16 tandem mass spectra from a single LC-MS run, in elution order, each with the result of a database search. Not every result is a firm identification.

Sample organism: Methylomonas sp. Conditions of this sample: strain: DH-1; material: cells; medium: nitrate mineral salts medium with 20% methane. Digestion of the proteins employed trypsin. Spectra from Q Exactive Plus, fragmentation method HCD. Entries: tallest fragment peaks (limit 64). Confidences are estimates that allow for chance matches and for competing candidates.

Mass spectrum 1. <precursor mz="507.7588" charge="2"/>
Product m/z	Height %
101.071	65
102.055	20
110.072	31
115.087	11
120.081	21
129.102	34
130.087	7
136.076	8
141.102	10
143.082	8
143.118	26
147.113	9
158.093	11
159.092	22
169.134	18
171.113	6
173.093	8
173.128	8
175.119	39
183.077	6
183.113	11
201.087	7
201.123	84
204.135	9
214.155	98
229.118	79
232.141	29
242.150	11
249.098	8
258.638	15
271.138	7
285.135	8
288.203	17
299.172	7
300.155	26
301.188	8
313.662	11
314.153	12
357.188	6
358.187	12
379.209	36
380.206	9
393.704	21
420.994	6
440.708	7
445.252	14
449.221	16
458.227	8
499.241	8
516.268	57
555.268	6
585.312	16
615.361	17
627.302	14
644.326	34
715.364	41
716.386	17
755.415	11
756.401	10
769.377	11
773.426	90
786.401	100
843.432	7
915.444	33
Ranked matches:
1. VEAAQHFGR [99%]
Bond coverage: 8 of 8
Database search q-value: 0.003
Measured neutral mass: 1013.503 Da
Peak identities:
175.119 → y1
232.141 → y2
379.209 → y3
516.268 → y4
258.638 → y4++
644.326 → y5
715.364 → y6
358.187 → y6++
786.401 → y7
393.704 → y7++
915.444 → y8
458.227 → y8++
229.118 → b2
300.155 → b3
158.093 → y1-NH3
627.302 → y5-NH3
314.153 → y5-NH3++
769.377 → y7-NH3
449.221 → y8-H2O++
201.123 → a2
115.087 → internal-AA-CO
143.082 → internal-AA
173.093 → internal-EA-CO
183.077 → internal-EA-H2O
201.087 → internal-EA
271.138 → internal-AAQ
285.135 → internal-HF
101.071 → Imm-Q
102.055 → Imm-E
110.072 → Imm-H
120.081 → Imm-F

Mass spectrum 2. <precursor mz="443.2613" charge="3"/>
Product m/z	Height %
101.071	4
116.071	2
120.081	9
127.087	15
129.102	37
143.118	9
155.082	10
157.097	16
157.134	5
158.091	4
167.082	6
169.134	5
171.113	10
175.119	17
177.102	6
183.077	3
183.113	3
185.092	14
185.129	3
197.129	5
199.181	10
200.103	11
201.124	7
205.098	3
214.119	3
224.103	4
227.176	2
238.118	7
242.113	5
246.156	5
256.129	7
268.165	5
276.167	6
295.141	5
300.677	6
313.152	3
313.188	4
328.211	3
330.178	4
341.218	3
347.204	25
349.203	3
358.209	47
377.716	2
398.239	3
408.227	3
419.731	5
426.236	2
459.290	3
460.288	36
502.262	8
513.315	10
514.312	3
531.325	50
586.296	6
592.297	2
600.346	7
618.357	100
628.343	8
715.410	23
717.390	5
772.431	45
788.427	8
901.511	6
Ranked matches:
1. LLAQLASKPETR isolated at M+1 [70%]
Measured neutral mass: 1326.762 Da (M+1 peak)
Peak identities:
175.119 → y1
276.167 → y2
502.262 → y4
717.390 → y6
788.427 → y7
901.511 → y8
227.176 → b2
158.091 → y1-NH3
199.181 → a2
101.071 → Imm-Q

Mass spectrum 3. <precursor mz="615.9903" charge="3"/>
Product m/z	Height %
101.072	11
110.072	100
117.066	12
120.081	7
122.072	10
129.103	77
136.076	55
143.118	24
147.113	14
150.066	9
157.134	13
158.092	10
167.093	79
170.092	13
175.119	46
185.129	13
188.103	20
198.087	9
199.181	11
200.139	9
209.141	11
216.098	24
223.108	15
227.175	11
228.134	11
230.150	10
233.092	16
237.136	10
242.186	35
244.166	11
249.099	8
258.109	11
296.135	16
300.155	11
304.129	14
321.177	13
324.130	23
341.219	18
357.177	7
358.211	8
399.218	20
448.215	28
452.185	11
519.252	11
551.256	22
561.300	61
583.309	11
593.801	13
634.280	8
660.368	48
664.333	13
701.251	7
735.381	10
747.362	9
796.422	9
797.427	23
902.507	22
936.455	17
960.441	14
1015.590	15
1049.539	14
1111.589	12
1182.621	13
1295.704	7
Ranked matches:
1. H[Carbamidomethyl]EQVLASGGLHVIGSER [30%]
2. [Carbamidomethyl]-HEQVLASGGLHVIGSER [30%]
3. HE[Carbamidomethyl]QVLASGGLHVIGSER [10%]
Measured neutral mass: 1844.949 Da
Peak identities for the leading candidate:
175.119 → y1
448.215 → y4
561.300 → y5
660.368 → y6
797.427 → y7
399.218 → y7++
1111.589 → y11
1182.621 → y12
1295.704 → y13
324.130 → b2
452.185 → b3
551.256 → b4
735.381 → b6
936.455 → b9
1049.539 → b10
593.801 → b11++
158.092 → y1-NH3
216.098 → y4-NH3++
167.093 → a1
296.135 → a2
157.134 → internal-LA-CO
185.129 → internal-LA
200.139 → internal-QV-CO
209.141 → internal-HV-CO
228.134 → internal-QV
237.136 → internal-HV
258.109 → internal-EQ
341.219 → internal-QVL
357.177 → internal-EQV
101.072 → Imm-Q
110.072 → Imm-H

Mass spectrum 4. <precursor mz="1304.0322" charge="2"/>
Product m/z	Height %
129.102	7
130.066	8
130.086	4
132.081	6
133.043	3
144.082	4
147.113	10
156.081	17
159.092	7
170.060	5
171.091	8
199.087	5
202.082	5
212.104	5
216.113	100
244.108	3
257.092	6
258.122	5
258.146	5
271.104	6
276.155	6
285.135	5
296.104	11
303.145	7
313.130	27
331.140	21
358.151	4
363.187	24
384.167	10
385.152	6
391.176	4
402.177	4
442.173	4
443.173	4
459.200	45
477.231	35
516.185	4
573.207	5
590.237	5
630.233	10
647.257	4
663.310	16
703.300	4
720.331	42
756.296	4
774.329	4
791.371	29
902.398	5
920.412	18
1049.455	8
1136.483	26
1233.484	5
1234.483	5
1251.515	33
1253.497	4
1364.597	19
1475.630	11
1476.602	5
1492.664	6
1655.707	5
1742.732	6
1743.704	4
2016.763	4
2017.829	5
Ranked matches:
1. WNTGMGGC[Carbamidomethyl]SYQIDSEEAGWNSEK isolated at M+1 [99%]
Bond coverage: 18 of 22
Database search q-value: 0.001
Measured neutral mass: 2606.050 Da (M+1 peak)
Peak identities:
147.113 → y1
276.155 → y2
363.187 → y3
477.231 → y4
663.310 → y5
720.331 → y6
791.371 → y7
920.412 → y8
1049.455 → y9
1136.483 → y10
1251.515 → y11
1364.597 → y12
1492.664 → y13
1655.707 → y14
402.177 → b3
459.200 → b4
590.237 → b5
647.257 → b6
129.102 → y1-H2O
130.086 → y1-NH3
258.146 → y2-H2O
703.300 → y6-NH3
902.398 → y8-H2O
1234.483 → y11-NH3
1475.630 → y13-NH3
384.167 → b3-H2O
385.152 → b3-NH3
442.173 → b4-NH3
573.207 → b5-NH3
630.233 → b6-NH3
202.082 → internal-NS
216.113 → internal-GW-CO
244.108 → internal-GW
358.151 → internal-GWN
133.043 → Imm-C(cam)
159.092 → Imm-W

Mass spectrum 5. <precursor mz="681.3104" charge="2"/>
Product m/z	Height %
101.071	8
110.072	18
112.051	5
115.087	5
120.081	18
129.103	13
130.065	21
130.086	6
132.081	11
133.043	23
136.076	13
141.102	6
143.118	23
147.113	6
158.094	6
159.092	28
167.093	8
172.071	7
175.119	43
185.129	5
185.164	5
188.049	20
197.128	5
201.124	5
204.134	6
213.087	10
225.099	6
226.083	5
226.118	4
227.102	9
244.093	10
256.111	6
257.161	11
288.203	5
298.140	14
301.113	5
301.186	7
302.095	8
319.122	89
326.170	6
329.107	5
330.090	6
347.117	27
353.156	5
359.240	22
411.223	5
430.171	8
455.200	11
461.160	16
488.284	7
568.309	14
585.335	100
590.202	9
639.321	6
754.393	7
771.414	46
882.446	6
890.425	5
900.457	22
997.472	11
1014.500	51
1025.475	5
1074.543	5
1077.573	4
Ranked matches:
1. C[Carbamidomethyl]WNEWPEALR isolated at M+1 [99%]
Bond coverage: 8 of 9
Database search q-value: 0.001
Measured neutral mass: 1360.606 Da (M+1 peak)
Peak identities:
175.119 → y1
288.203 → y2
359.240 → y3
488.284 → y4
585.335 → y5
771.414 → y6
900.457 → y7
1014.500 → y8
347.117 → b2
461.160 → b3
590.202 → b4
158.094 → y1-NH3
568.309 → y5-NH3
754.393 → y6-NH3
882.446 → y7-H2O
997.472 → y8-NH3
329.107 → b2-H2O
133.043 → a1
319.122 → a2
185.129 → internal-AL
226.083 → internal-NE-H2O
227.102 → internal-PE
244.093 → internal-NE
298.140 → internal-PEA
411.223 → internal-PEAL
430.171 → internal-WNE
159.092 → Imm-W

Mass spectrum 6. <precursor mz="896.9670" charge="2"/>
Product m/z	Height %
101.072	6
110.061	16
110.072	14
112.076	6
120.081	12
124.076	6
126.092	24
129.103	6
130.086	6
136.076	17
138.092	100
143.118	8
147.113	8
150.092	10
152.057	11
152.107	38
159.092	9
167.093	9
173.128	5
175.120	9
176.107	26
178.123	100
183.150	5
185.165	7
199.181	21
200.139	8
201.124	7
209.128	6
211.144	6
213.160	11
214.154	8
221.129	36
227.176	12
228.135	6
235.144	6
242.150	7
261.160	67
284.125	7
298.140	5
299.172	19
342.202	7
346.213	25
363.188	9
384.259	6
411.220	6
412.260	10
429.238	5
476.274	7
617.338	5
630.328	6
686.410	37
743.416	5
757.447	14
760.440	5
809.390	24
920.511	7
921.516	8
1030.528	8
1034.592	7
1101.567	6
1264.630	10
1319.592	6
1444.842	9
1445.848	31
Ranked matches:
1. IIDSVYAGDLQGNLWK isolated at M+1 [90%]
Bond coverage: 8 of 15
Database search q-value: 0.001
Measured neutral mass: 1791.919 Da (M+1 peak)
Peak identities:
147.113 → y1
617.338 → y5
1030.528 → y9
1101.567 → y10
1264.630 → y11
227.176 → b2
342.202 → b3
429.238 → b4
129.103 → y1-H2O
130.086 → y1-NH3
411.220 → b4-H2O
199.181 → a2
101.072 → Imm-Q
136.076 → Imm-Y
159.092 → Imm-W

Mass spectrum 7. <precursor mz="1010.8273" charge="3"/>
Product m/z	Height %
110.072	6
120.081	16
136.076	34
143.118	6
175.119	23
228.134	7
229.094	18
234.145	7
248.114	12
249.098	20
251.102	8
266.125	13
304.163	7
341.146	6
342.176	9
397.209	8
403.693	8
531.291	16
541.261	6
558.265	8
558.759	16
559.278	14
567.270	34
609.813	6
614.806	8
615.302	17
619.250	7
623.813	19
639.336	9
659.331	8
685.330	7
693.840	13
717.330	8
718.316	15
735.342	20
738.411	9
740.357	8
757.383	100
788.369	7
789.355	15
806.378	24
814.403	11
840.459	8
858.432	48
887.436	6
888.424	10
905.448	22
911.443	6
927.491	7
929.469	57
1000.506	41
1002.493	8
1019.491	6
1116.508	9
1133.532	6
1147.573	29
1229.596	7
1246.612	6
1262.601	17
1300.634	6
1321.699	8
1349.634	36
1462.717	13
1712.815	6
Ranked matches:
1. QHPDSAVAVNNLASYLSDFAATPENLER isolated at M+1 [99%]
Bond coverage: 19 of 27
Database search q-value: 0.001
Measured neutral mass: 3029.460 Da (M+1 peak)
Peak identities:
175.119 → y1
304.163 → y2
531.291 → y4
757.383 → y6
858.432 → y7
929.469 → y8
1000.506 → y9
1147.573 → y10
1262.601 → y11
1349.634 → y12
1462.717 → y13
1712.815 → y15
266.125 → b2
735.342 → b7
806.378 → b8
403.693 → b8++
905.448 → b9
1019.491 → b10
1133.532 → b11
567.270 → b11++
1246.612 → b12
623.813 → b12++
659.331 → b13++
740.357 → y6-NH3
248.114 → b2-H2O
249.098 → b2-NH3
619.250 → b6-NH3
717.330 → b7-H2O
718.316 → b7-NH3
788.369 → b8-H2O
789.355 → b8-NH3
887.436 → b9-H2O
888.424 → b9-NH3
1116.508 → b11-NH3
558.265 → b11-H2O++
558.759 → b11-NH3++
1229.596 → b12-NH3
614.806 → b12-H2O++
615.302 → b12-NH3++
1300.634 → b13-NH3
693.840 → b14-H2O++
228.134 → internal-NL
229.094 → internal-NN
251.102 → internal-SY
341.146 → internal-PEN
342.176 → internal-NNL
541.261 → internal-PDSAVA
110.072 → Imm-H
120.081 → Imm-F
136.076 → Imm-Y

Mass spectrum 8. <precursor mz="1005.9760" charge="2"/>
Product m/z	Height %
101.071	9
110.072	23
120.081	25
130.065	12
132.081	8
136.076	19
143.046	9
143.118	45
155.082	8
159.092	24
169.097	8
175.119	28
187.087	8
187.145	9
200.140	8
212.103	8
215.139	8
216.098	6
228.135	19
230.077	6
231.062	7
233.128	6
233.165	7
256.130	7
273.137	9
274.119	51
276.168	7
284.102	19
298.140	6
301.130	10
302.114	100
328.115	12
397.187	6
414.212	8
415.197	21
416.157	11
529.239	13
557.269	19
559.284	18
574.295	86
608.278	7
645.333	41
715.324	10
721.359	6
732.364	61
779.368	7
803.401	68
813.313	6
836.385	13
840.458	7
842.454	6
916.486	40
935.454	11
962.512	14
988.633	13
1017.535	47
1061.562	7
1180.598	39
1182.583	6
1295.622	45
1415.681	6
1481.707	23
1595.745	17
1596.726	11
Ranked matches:
1. DWLNWDYTLASAPSSQR isolated at M+1 [99%]
Bond coverage: 12 of 16
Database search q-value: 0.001
Measured neutral mass: 2009.937 Da (M+1 peak)
Peak identities:
175.119 → y1
574.295 → y5
645.333 → y6
732.364 → y7
803.401 → y8
916.486 → y9
1017.535 → y10
1180.598 → y11
1295.622 → y12
1481.707 → y13
1595.745 → y14
302.114 → b2
415.197 → b3
529.239 → b4
715.324 → b5
557.269 → y5-NH3
284.102 → b2-H2O
397.187 → b3-H2O
274.119 → a2
169.097 → internal-AP
187.145 → internal-TL-CO
200.140 → internal-LN-CO
215.139 → internal-TL
216.098 → internal-SQ
228.135 → internal-LN
256.130 → internal-SAP
273.137 → internal-NW-CO
301.130 → internal-NW
414.212 → internal-WLN
416.157 → internal-NWD
101.071 → Imm-Q
136.076 → Imm-Y
159.092 → Imm-W

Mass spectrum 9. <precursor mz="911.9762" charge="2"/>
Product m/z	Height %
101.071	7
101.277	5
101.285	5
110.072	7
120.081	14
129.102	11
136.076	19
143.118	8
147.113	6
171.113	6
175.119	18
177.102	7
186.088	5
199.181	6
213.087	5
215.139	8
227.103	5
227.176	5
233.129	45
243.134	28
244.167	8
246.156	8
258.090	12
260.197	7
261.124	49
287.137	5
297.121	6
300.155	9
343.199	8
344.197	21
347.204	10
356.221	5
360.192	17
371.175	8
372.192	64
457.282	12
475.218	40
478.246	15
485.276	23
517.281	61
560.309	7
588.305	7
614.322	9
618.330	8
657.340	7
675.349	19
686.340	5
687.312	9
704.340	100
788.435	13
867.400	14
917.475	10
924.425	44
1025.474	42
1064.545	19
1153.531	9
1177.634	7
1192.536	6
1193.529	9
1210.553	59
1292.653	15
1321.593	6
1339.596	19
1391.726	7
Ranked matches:
1. VAPYVDIFEIGTPC[Carbamidomethyl]IK isolated at M+1 [99%]
Bond coverage: 12 of 15
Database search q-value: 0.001
Measured neutral mass: 1821.938 Da (M+1 peak)
Peak identities:
147.113 → y1
260.197 → y2
517.281 → y4
618.330 → y5
675.349 → y6
788.435 → y7
917.475 → y8
1064.545 → y9
1177.634 → y10
1292.653 → y11
1391.726 → y12
171.113 → b2
129.102 → y1-H2O
657.340 → y6-H2O
143.118 → a2
300.155 → internal-EIG
360.192 → internal-PYV
371.175 → internal-PC[Carbamidomethyl]I
475.218 → internal-PYVD
588.305 → internal-PYVDI
120.081 → Imm-F
136.076 → Imm-Y

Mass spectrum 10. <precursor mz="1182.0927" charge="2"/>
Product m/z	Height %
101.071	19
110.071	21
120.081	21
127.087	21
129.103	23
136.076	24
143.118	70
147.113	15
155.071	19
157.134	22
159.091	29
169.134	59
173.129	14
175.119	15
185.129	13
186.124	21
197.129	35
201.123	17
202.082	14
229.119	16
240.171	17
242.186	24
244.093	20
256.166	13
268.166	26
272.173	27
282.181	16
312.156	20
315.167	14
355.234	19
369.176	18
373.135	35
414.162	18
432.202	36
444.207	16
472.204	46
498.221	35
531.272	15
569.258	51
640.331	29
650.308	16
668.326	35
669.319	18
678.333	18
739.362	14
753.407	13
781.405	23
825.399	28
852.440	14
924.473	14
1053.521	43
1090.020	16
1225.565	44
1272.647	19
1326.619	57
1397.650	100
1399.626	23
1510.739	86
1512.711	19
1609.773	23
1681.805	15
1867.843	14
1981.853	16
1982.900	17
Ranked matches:
1. AIPVN[Deamidated]GEAVIATGDEVFFVC[Carbamidomethyl]PR isolated at M+1 [90%]
Bond coverage: 14 of 21
Measured neutral mass: 2362.171 Da (M+1 peak)
Peak identities:
175.119 → y1
272.173 → y2
432.202 → y3
531.272 → y4
678.333 → y5
825.399 → y6
924.473 → y7
1053.521 → y8
1225.565 → y10
1326.619 → y11
1397.650 → y12
1510.739 → y13
185.129 → b2
282.181 → b3
852.440 → b9
157.134 → a2
312.156 → internal-PVN[Deamidated]
355.234 → internal-AVIA
369.176 → internal-PVN[Deamidated]G
373.135 → internal-N[Deamidated]GEA
498.221 → internal-PVN[Deamidated]GE
569.258 → internal-PVN[Deamidated]GEA
120.081 → Imm-F

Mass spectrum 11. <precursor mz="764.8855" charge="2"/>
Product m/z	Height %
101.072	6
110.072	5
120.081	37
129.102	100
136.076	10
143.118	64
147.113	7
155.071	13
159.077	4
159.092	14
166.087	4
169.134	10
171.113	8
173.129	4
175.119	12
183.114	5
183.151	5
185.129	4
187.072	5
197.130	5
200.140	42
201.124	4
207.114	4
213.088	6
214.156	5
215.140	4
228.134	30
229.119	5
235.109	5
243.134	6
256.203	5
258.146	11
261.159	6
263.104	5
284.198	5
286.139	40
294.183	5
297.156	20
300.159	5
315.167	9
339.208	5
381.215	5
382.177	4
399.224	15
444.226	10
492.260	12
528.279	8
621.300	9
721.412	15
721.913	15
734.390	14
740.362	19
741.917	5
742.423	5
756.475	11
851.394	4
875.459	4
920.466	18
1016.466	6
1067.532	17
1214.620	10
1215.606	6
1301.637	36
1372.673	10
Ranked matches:
1. [Carbamidomethyl]-VASFFWLESMVR [75%]
Measured neutral mass: 1527.756 Da
Peak identities:
175.119 → y1
492.260 → y4
621.300 → y5
734.390 → y6
920.466 → y7
1067.532 → y8
1301.637 → y10
1372.673 → y11
228.134 → b2
315.167 → b3
297.156 → b3-H2O
444.226 → b4-H2O
129.102 → a1
200.140 → a2
159.077 → internal-AS
207.114 → internal-SF-CO
215.140 → internal-LE-CO
235.109 → internal-SF
243.134 → internal-LE
382.177 → internal-SFF
120.081 → Imm-F
159.092 → Imm-W

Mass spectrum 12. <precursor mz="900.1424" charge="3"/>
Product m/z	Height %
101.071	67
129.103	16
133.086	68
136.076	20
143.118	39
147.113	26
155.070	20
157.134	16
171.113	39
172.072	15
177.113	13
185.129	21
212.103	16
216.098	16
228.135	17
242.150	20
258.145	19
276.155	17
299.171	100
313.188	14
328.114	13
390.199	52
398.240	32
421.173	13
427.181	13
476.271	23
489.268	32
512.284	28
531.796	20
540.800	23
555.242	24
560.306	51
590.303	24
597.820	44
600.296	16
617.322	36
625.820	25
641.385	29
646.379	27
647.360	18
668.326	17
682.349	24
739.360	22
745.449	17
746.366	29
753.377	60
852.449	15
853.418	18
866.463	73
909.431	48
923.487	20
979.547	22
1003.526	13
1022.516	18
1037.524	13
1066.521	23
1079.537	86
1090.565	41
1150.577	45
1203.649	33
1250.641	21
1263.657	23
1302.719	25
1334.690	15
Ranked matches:
1. GLQVNPDDVQLALALAGLYEQVNEK isolated at M+1 [99%]
Bond coverage: 18 of 24
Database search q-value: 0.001
Measured neutral mass: 2697.405 Da (M+1 peak)
Peak identities:
147.113 → y1
276.155 → y2
390.199 → y3
489.268 → y4
617.322 → y5
746.366 → y6
909.431 → y7
1022.516 → y8
1079.537 → y9
1150.577 → y10
1263.657 → y11
1334.690 → y12
171.113 → b2
299.171 → b3
398.240 → b4
512.284 → b5
1066.521 → b10
1250.641 → b12
129.103 → y1-H2O
258.145 → y2-H2O
600.296 → y5-NH3
143.118 → a2
157.134 → internal-LA-CO
185.129 → internal-LA
212.103 → internal-NP
228.135 → internal-QV
242.150 → internal-LQ
313.188 → internal-QLA
328.114 → internal-PDD
421.173 → internal-YEQ
427.181 → internal-PDDV
555.242 → internal-PDDVQ
668.326 → internal-PDDVQL
101.071 → Imm-Q
136.076 → Imm-Y

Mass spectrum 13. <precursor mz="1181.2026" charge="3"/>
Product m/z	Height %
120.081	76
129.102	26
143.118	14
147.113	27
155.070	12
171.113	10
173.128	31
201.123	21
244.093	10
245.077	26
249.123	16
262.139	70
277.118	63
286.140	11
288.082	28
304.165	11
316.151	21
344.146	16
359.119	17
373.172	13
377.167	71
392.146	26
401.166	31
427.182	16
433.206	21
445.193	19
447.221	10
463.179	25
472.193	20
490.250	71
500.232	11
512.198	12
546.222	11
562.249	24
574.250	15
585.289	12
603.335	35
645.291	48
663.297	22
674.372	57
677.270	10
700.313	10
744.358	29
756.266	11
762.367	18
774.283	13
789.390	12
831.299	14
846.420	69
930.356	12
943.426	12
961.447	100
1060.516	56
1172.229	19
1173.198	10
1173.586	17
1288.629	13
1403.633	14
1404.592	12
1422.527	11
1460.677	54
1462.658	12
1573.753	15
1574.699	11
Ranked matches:
1. TVDEFAVEDDEDGIGVFEIGDDLVDGDALLDDK isolated at M+1 [99%]
Bond coverage: 18 of 32
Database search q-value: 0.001
Measured neutral mass: 3540.586 Da (M+1 peak)
Peak identities:
147.113 → y1
262.139 → y2
377.167 → y3
490.250 → y4
603.335 → y5
674.372 → y6
789.390 → y7
846.420 → y8
961.447 → y9
1060.516 → y10
1288.629 → y12
1460.677 → y14
1573.753 → y15
201.123 → b2
316.151 → b3
445.193 → b4
663.297 → b6
762.367 → b7
129.102 → y1-H2O
427.182 → b4-H2O
574.250 → b5-H2O
645.291 → b6-H2O
744.358 → b7-H2O
173.128 → a2
143.118 → internal-AV-CO
171.113 → internal-AV
244.093 → internal-GDA
245.077 → internal-DE
249.123 → internal-EF-CO
277.118 → internal-EF
286.140 → internal-DGI
288.082 → internal-GDD
304.165 → internal-GVF
344.146 → internal-VDE
359.119 → internal-DGDA
392.146 → internal-DEF
401.166 → internal-IGDD
433.206 → internal-GVFE
447.221 → internal-EFAV
463.179 → internal-DEFA
120.081 → Imm-F

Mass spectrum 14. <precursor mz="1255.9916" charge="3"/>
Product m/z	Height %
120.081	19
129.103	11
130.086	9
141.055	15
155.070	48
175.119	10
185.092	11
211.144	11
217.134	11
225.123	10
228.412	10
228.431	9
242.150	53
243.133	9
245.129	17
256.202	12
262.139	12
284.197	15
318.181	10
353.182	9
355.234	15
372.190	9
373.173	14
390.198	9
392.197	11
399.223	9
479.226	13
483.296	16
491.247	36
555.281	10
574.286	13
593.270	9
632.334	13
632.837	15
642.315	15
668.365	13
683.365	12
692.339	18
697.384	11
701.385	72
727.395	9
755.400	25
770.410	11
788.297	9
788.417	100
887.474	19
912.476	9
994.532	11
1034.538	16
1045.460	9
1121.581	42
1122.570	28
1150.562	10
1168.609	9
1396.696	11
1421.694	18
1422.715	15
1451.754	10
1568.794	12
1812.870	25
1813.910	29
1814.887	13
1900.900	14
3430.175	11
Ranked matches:
1. LQIQGQSPAASSLIGVLEASPFFSN[Deamidated]VSFVSPLTQDK isolated at M+2 [75%]
2. LQIQGQSPAASSLIGVLEASPFFSNVSFVSPLTQDK isolated at M+3 [15%]
Measured neutral mass: 3764.953 Da (M+2 peak)
Peak identities for the leading candidate:
262.139 → y2
390.198 → y3
491.247 → y4
701.385 → y6
788.417 → y7
887.474 → y8
1034.538 → y9
1121.581 → y10
1422.715 → y13
1813.910 → y16
242.150 → b2
355.234 → b3
483.296 → b4
668.365 → b6
755.400 → b7
994.532 → b10
1168.609 → b12
129.103 → y1-H2O
130.086 → y1-NH3
372.190 → y3-H2O
373.173 → y3-NH3
683.365 → y6-H2O
770.410 → y7-H2O
225.123 → b2-NH3
185.092 → internal-SP
211.144 → internal-PL
217.134 → internal-PF-CO
243.133 → internal-LE
245.129 → internal-PF
284.197 → internal-LIG
392.197 → internal-PFF
399.223 → internal-GVLE
479.226 → internal-SPFF
555.281 → internal-PLTQD
120.081 → Imm-F

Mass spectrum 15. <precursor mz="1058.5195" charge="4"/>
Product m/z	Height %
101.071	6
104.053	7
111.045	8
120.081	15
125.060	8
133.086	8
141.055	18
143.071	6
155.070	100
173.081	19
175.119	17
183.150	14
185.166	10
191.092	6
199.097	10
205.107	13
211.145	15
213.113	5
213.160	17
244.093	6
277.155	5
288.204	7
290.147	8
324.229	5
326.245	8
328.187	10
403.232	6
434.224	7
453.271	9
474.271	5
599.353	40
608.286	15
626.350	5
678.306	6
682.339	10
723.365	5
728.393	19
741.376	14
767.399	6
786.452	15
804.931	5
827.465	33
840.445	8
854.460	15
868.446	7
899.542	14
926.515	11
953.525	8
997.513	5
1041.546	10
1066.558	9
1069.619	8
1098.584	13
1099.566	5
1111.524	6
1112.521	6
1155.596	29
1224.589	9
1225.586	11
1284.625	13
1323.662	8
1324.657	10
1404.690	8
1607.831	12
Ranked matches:
1. LVDVAQDLVIAEFDC[Carbamidomethyl]GTQN[Deamidated]GLTMMPIIEGGDVVEPLVDR isolated at M+1 [85%]
Bond coverage: 16 of 38
Measured neutral mass: 4230.049 Da (M+1 peak)
Peak identities:
175.119 → y1
290.147 → y2
599.353 → y5
728.393 → y6
827.465 → y7
926.515 → y8
1041.546 → y9
1098.584 → y10
1155.596 → y11
1284.625 → y12
213.160 → b2
328.187 → b3
626.350 → b6
741.376 → b7
854.460 → b8
953.525 → b9
723.365 → b7-H2O
185.166 → a2
244.093 → internal-EGG
324.229 → internal-PII
326.245 → internal-LVI
453.271 → internal-PIIE
101.071 → Imm-Q
104.053 → Imm-M
120.081 → Imm-F

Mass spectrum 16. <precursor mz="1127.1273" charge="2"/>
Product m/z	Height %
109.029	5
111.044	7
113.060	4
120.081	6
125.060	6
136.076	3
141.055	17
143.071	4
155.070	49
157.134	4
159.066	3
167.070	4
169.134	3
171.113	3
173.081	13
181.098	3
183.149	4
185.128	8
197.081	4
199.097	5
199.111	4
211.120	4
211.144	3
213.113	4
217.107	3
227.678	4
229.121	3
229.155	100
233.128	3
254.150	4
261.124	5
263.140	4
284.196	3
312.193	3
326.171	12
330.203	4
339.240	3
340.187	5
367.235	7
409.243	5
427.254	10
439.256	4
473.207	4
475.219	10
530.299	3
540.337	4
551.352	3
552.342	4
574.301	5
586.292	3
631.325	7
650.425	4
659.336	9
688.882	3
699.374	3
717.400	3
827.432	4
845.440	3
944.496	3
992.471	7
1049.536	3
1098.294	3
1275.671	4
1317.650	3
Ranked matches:
1. AIVPVGVYETVM[Oxidation]PLDILPTPL [80%]
Measured neutral mass: 2252.240 Da
Peak identities:
229.155 → y2
330.203 → y3
427.254 → y4
540.337 → y5
185.128 → b2
284.196 → b3
1275.671 → b12
211.144 → y2-H2O
312.193 → y3-H2O
409.243 → y4-H2O
157.134 → a2
254.150 → internal-PVG
326.171 → internal-PLD
439.256 → internal-PLDI
473.207 → internal-M[Oxidation]PLD
552.342 → internal-PLDIL
136.076 → Imm-Y